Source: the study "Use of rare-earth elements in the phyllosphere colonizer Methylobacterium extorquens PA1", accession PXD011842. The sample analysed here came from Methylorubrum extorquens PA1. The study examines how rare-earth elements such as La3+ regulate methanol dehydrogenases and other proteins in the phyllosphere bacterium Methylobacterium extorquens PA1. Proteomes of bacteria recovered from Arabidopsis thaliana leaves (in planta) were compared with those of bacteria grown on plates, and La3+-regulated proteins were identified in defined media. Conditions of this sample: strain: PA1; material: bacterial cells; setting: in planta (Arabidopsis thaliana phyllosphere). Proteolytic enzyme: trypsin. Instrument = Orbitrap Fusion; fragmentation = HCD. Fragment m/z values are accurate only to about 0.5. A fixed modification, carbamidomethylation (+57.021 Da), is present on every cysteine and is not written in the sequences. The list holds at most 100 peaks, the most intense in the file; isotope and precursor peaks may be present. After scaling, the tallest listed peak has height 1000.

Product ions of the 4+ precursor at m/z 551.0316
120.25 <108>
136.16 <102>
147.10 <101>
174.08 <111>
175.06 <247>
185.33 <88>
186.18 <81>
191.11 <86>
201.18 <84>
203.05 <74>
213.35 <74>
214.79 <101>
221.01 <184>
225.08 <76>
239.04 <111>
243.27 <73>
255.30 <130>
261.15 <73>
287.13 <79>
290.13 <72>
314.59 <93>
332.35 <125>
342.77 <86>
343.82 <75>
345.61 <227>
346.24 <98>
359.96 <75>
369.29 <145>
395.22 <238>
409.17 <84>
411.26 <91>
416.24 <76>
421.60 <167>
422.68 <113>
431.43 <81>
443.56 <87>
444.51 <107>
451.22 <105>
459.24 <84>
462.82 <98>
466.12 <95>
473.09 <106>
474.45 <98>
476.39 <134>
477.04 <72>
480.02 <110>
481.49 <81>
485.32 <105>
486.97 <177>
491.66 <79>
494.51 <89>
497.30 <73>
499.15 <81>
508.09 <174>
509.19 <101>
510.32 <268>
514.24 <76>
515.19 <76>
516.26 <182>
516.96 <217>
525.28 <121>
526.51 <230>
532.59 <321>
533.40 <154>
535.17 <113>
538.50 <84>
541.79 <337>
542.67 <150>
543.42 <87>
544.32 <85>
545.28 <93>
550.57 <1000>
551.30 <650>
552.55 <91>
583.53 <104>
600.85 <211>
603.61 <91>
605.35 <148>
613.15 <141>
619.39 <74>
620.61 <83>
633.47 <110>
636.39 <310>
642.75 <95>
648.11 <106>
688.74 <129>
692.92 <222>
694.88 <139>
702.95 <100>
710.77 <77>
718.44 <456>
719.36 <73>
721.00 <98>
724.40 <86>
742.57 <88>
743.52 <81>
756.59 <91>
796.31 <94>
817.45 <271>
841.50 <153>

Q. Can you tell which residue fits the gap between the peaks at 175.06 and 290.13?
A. Observed 115.07, residue mass 115.03, matched to aspartate (D).

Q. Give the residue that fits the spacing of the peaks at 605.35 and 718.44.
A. The separation is 113.09, consistent with leucine or isoleucine (L/I) at residue mass 113.08.

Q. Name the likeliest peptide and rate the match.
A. GERFDIVLAMEVVEHVSDR [99%]

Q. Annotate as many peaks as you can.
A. 175.06: y1, 290.13: y2, 459.24: y4-NH3, 476.39: y4, 600.85: y10^2, 605.35: b5, 636.39: y11^2, 692.92: y12^2, 718.44: b6, 719.36: b6+i, 724.40: y6-H2O, 742.57: y13^2, 817.45: b7, 841.50: y7

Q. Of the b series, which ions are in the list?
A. b5, b6 and b7.

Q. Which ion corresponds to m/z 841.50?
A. The signal at m/z 841.50 corresponds to y7, namely the last 7 residues (VEHVSDR), charge 1+.